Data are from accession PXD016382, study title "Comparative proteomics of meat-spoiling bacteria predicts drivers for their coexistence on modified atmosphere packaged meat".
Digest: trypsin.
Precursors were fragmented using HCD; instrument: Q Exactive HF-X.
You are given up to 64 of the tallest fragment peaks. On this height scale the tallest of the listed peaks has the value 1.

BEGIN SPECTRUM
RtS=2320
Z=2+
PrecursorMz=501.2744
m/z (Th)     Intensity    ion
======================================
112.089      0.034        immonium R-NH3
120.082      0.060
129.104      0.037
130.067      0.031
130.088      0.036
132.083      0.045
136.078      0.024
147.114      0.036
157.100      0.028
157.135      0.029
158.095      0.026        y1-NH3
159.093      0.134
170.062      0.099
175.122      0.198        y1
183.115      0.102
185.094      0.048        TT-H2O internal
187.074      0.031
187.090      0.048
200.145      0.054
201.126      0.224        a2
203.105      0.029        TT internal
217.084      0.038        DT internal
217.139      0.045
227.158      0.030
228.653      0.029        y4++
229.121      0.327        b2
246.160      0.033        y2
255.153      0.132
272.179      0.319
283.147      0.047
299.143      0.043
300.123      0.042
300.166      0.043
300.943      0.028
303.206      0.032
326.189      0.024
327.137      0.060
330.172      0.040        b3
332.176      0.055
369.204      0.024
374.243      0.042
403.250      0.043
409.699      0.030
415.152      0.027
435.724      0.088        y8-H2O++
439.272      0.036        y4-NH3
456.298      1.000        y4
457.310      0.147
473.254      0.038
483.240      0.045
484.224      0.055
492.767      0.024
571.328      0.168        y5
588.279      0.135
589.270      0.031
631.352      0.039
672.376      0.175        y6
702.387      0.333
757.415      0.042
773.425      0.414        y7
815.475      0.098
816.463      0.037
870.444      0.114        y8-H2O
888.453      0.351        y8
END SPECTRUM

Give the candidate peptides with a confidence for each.
1. IDTTDPLAR | near certain, 99%
Another precursor seems to contribute: WIAEQAGVK, charge 2, m/z 501.28; its peaks: y1 147.11, y3 303.21, y4 374.24, y6 631.35, y7 702.39, y8 815.48